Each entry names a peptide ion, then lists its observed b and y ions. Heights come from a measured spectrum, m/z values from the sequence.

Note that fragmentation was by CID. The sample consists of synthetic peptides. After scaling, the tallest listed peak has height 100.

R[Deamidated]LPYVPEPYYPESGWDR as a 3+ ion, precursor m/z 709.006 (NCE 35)
271.176 = 2 <b2>
423.691 = 46 <y7(2+)>
428.732 = 2 <b7(2+)>
476.225 = 2 <y3>
477.258 = 4 <b8(2+)>
505.222 = 18 <y8(2+)>
531.293 = 2 <b4>
533.247 = 6 <y4>
558.790 = 15 <b9(2+)>
586.754 = 3 <y9(2+)>
620.279 = 9 <y5>
630.361 = 46 <b5>
635.280 = 100 <y10(2+)>
640.322 = 23 <b10(2+)>
688.848 = 13 <b11(2+)>
699.802 = 24 <y11(2+)>
727.414 = 1 <b6>
748.328 = 30 <y12(2+)>
749.321 = 40 <y6>
753.369 = 2 <b12(2+)>
796.885 = 4 <b13(2+)>
797.862 = 3 <y13(2+)>
825.396 = 2 <b14(2+)>
846.374 = 73 <y7>
856.456 = 39 <b7>
927.920 = 17 <y15(2+)>
1009.437 = 13 <y8>
1116.572 = 17 <b9>
1172.501 = 1 <y9>
1269.553 = 6 <y10>
1279.636 = 14 <b10>

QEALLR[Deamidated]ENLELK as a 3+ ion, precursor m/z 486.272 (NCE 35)
147.113 = 2 <y1>
195.123 = 1 <y3(2+)>
258.108 = 3 <b2>
260.197 = 48 <y2>
329.146 = 1 <b3>
356.703 = 2 <b6(2+)>
373.208 = 1 <y6(2+)>
389.239 = 2 <y3>
442.230 = 1 <b4>
451.751 = 73 <y7(2+)>
478.246 = 12 <b8(2+)>
502.324 = 10 <y4>
508.293 = 100 <y8(2+)>
564.835 = 20 <y9(2+)>
599.309 = 19 <b10(2+)>
600.353 = 56 <y10(2+)>
655.851 = 3 <b11(2+)>
664.875 = 5 <y11(2+)>

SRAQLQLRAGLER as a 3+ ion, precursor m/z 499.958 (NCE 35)
158.092 = 4 <b3(2+)>
175.119 = 24 <y1>
209.126 = 3 <y3(2+)>
244.140 = 7 <b2>
278.664 = 3 <b5(2+)>
304.162 = 2 <y2>
315.178 = 3 <b3>
342.693 = 7 <b6(2+)>
351.206 = 2 <y6(2+)>
399.235 = 4 <b7(2+)>
407.748 = 7 <y7(2+)>
417.246 = 2 <y3>
443.236 = 16 <b4>
471.778 = 10 <y8(2+)>
474.267 = 26 <y4>
477.286 = 16 <b8(2+)>
512.804 = 2 <b9(2+)>
528.320 = 20 <y9(2+)>
541.315 = 11 <b10(2+)>
545.304 = 35 <y5>
556.320 = 14 <b5>
592.349 = 15 <y10(2+)>
597.857 = 39 <b11(2+)>
627.867 = 73 <y11(2+)>
662.378 = 100 <b12(2+)>
684.379 = 29 <b6>
797.463 = 15 <b7>
814.489 = 2 <y7>
1081.623 = 2 <b10>

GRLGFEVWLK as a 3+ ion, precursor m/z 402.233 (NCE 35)
147.113 = 8 <y1>
214.130 = 3 <b2>
223.642 = 4 <y3(2+)>
260.197 = 11 <y2>
266.156 = 31 <b5(2+)>
273.176 = 40 <y4(2+)>
327.214 = 2 <b3>
330.677 = 100 <b6(2+)>
337.697 = 11 <y5(2+)>
380.211 = 73 <b7(2+)>
384.235 = 55 <b4>
411.231 = 4 <y6(2+)>
446.276 = 68 <y3>
473.251 = 14 <b8(2+)>
496.284 = 5 <y8(2+)>
529.793 = 15 <b9(2+)>
531.304 = 26 <b5>
545.345 = 100 <y4>
660.346 = 25 <b6>
674.387 = 24 <y5>
759.415 = 3 <b7>

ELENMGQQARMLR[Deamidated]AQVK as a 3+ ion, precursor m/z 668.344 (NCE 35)
243.134 = 2 <b2>
246.181 = 1 <y2>
358.227 = 1 <y6(2+)>
372.177 = 1 <b3>
374.240 = 2 <y3>
445.277 = 6 <y4>
501.797 = 9 <y8(2+)>
537.316 = 11 <y9(2+)>
579.272 = 6 <b10(2+)>
601.345 = 18 <y10(2+)>
602.362 = 17 <y5>
617.260 = 4 <b5>
644.792 = 4 <b11(2+)>
693.885 = 100 <y12(2+)>
701.334 = 2 <b12(2+)>
715.446 = 3 <y6>
759.406 = 21 <y13(2+)>
779.877 = 1 <b13(2+)>
816.427 = 29 <y14(2+)>
846.487 = 5 <y7>
880.948 = 26 <y15(2+)>
928.959 = 2 <b16(2+)>

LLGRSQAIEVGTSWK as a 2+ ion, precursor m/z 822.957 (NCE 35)
333.192 = 17 <y2>
403.706 = 1 <y7(2+)>
420.224 = 16 <y3>
440.298 = 7 <b4>
484.780 = 5 <b9(2+)>
521.272 = 9 <y4>
527.330 = 5 <b5>
559.796 = 9 <y10(2+)>
562.825 = 4 <b11(2+)>
578.293 = 44 <y5>
603.312 = 2 <y11(2+)>
613.349 = 5 <b12(2+)>
655.389 = 10 <b6>
656.865 = 2 <b13(2+)>
677.362 = 58 <y6>
681.362 = 4 <y12(2+)>
709.873 = 25 <y13(2+)>
726.426 = 24 <b7>
749.904 = 3 <b14(2+)>
766.415 = 4 <y14(2+)>
806.404 = 41 <y7>
839.510 = 47 <b8>
919.488 = 15 <y8>
968.552 = 100 <b9>
990.525 = 9 <y9>
1067.621 = 67 <b10>
1118.584 = 3 <y10>
1124.642 = 17 <b11>
1205.616 = 16 <y11>
1225.690 = 33 <b12>
1312.722 = 36 <b13>
1418.739 = 3 <y13>
1498.801 = 28 <b14>

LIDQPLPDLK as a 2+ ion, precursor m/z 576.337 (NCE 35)
227.175 = 24 <b2>
260.197 = 14 <y2>
342.202 = 10 <b3>
375.224 = 2 <y3>
463.253 = 13 <y8(2+)>
470.261 = 31 <b4>
472.277 = 35 <y4>
519.795 = 4 <y9(2+)>
567.314 = 20 <b5>
585.361 = 3 <y5>
680.398 = 19 <b6>
682.413 = 100 <y6>
777.451 = 2 <b7>
810.472 = 9 <y7>
892.477 = 24 <b8>
925.499 = 87 <y8>
1005.562 = 6 <b9>
1038.583 = 2 <y9>

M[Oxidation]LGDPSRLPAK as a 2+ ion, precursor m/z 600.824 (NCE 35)
261.127 = 10 <b2>
315.203 = 11 <y3>
318.148 = 3 <b3>
384.740 = 8 <y7(2+)>
428.287 = 4 <y4>
433.175 = 48 <b4>
442.253 = 3 <y8(2+)>
443.726 = 3 <b8(2+)>
470.764 = 4 <y9(2+)>
492.253 = 3 <b9(2+)>
527.771 = 5 <b10(2+)>
584.388 = 3 <y5>
671.420 = 2 <y6>
768.473 = 100 <y7>
773.361 = 4 <b7>
883.500 = 6 <y8>
886.445 = 19 <b8>
940.521 = 15 <y9>
1053.605 = 2 <y10>
1054.535 = 12 <b10>

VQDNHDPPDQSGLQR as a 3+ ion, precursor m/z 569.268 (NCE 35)
228.134 = 5 <b2>
303.178 = 3 <y2>
343.161 = 2 <b3>
344.690 = 2 <y6(2+)>
355.149 = 6 <b6(2+)>
403.675 = 5 <b7(2+)>
416.262 = 2 <y3>
450.730 = 8 <y8(2+)>
452.201 = 5 <b8(2+)>
457.204 = 2 <b4>
473.283 = 25 <y4>
499.257 = 100 <y9(2+)>
509.715 = 24 <b9(2+)>
556.770 = 9 <y10(2+)>
560.315 = 80 <y5>
594.263 = 3 <b5>
617.260 = 10 <b11(2+)>
625.300 = 3 <y11(2+)>
645.771 = 4 <b12(2+)>
682.321 = 5 <y12(2+)>
688.374 = 17 <y6>
702.313 = 1 <b13(2+)>
709.290 = 51 <b6>
739.835 = 60 <y13(2+)>
766.342 = 4 <b14(2+)>
803.401 = 14 <y7>
803.864 = 6 <y14(2+)>
806.343 = 8 <b7>
900.453 = 6 <y8>
997.506 = 5 <y9>
1018.422 = 4 <b9>

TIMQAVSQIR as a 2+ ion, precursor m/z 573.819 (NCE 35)
175.119 = 9 <y1>
215.139 = 14 <b2>
288.203 = 24 <y2>
301.685 = 2 <y5(2+)>
346.180 = 9 <b3>
401.233 = 4 <y7(2+)>
416.262 = 22 <y3>
466.753 = 100 <y8(2+)>
474.238 = 13 <b4>
503.294 = 69 <y4>
523.295 = 4 <y9(2+)>
545.275 = 32 <b5>
602.362 = 43 <y5>
644.344 = 31 <b6>
673.399 = 39 <y6>
731.376 = 14 <b7>
801.458 = 27 <y7>
859.434 = 20 <b8>
932.498 = 47 <y8>
972.518 = 29 <b9>

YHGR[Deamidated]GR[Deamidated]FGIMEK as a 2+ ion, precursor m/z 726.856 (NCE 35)
276.155 = 5 <y2>
301.130 = 83 <b2>
358.151 = 8 <b3>
407.196 = 14 <y3>
467.220 = 2 <b8(2+)>
469.742 = 3 <y8(2+)>
515.236 = 7 <b4>
520.280 = 2 <y4>
572.258 = 5 <b5>
576.795 = 1 <y10(2+)>
577.301 = 17 <y5>
589.282 = 2 <b10(2+)>
645.325 = 19 <y11(2+)>
653.803 = 5 <b11(2+)>
876.411 = 7 <b7>
881.455 = 2 <y7>
933.433 = 4 <b8>
938.476 = 88 <y8>
1046.517 = 15 <b9>
1095.562 = 6 <y9>
1152.583 = 100 <y10>
1177.557 = 11 <b10>
1289.642 = 2 <y11>
1306.600 = 12 <b11>

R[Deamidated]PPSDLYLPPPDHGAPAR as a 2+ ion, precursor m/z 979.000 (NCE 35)
343.209 = 1 <y3>
414.246 = 1 <y4>
471.267 = 2 <y5>
554.257 = 1 <b5>
608.326 = 13 <y6>
702.375 = 2 <y13(2+)>
759.889 = 1 <y14(2+)>
807.899 = 1 <b15(2+)>
820.406 = 3 <y8>
830.404 = 1 <b7>
851.931 = 12 <y16(2+)>
856.426 = 1 <b16(2+)>
891.944 = 3 <b17(2+)>
900.457 = 46 <y17(2+)>
917.459 = 8 <y9>
943.488 = 25 <b8>
1014.512 = 100 <y10>
1040.541 = 2 <b9>
1127.596 = 10 <y11>
1290.659 = 5 <y12>
1349.674 = 2 <b12>
1403.743 = 7 <y13>
1702.855 = 2 <y16>

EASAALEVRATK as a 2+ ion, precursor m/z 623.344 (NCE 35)
201.087 = 7 <b2>
248.160 = 8 <y2>
288.119 = 4 <b3>
319.198 = 7 <y3>
359.156 = 18 <b4>
408.751 = 8 <y7(2+)>
430.193 = 11 <b5>
444.269 = 8 <y8(2+)>
464.248 = 1 <b9(2+)>
475.299 = 32 <y4>
479.788 = 14 <y9(2+)>
499.767 = 5 <b10(2+)>
523.304 = 68 <y10(2+)>
543.277 = 9 <b6>
550.291 = 7 <b11(2+)>
558.822 = 48 <y11(2+)>
574.367 = 73 <y5>
672.320 = 7 <b7>
703.410 = 89 <y6>
771.388 = 9 <b8>
816.494 = 100 <y7>
887.531 = 70 <y8>
927.489 = 12 <b9>
958.568 = 16 <y9>
998.527 = 15 <b10>
1045.600 = 18 <y10>
1099.574 = 31 <b11>
1116.637 = 2 <y11>

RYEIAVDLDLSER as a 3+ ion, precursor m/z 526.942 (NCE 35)
175.119 = 4 <y1>
252.642 = 3 <y4(2+)>
304.162 = 24 <y2>
310.156 = 2 <y5(2+)>
317.171 = 6 <b5(2+)>
366.698 = 48 <y6(2+)>
391.194 = 65 <y3>
424.211 = 43 <y7(2+)>
449.214 = 3 <b3>
473.746 = 14 <y8(2+)>
480.761 = 100 <b8(2+)>
504.278 = 47 <y4>
509.264 = 21 <y9(2+)>
538.275 = 17 <b9(2+)>
562.298 = 10 <b4>
594.817 = 72 <b10(2+)>
619.305 = 82 <y5>
630.328 = 2 <y11(2+)>
633.336 = 50 <b5>
638.333 = 40 <b11(2+)>
702.854 = 9 <b12(2+)>
711.859 = 1 <y12(2+)>
732.389 = 49 <y6>
847.416 = 77 <y7>
946.484 = 2 <y8>
1075.542 = 12 <b9>